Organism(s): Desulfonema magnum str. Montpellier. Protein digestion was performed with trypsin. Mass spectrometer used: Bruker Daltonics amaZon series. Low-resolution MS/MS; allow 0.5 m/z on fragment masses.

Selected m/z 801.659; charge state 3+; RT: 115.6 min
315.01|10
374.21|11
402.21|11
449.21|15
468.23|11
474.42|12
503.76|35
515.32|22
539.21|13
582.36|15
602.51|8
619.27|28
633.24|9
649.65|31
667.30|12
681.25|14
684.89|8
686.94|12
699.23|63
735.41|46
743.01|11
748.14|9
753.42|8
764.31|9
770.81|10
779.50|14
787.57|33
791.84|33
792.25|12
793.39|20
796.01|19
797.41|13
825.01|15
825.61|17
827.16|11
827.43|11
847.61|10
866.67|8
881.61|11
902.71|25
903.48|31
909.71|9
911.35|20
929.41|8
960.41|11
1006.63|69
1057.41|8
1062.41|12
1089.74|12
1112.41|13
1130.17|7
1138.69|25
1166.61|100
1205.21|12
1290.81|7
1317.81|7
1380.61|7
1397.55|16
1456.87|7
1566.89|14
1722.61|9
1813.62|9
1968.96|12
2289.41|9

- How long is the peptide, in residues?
  It contains 19 residues.

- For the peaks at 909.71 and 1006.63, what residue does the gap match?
  A gap of 96.92 fits proline (P), residue mass 97.05.

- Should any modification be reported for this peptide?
  Yes, it has carbamidomethylation on C1, carbamidomethylation on C4, carbamidomethylation on C7 and carbamidomethylation on C11.

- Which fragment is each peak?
  582.36 (y4); 909.71 (y7); 1006.63 (y8); 503.76 (y8 2+); 1166.61 (y9); 633.24 (y10 2+); 764.31 (b6); 619.27 (b10 2+); 1397.55 (b11); 699.23 (b11 2+); 748.14 (b12 2+); 797.41 (b13 2+); 1722.61 (b14); 911.35 (b15 2+); 1968.96 (b16); 793.39 (y6-NH3); 902.71 (b15-H2O 2+); 796.01 (prec-H2O 3+)

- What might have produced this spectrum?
  C[+57.0215]KGC[+57.0215]EEC[+57.0215]VDVC[+57.0215]PVEVFEMR (99%)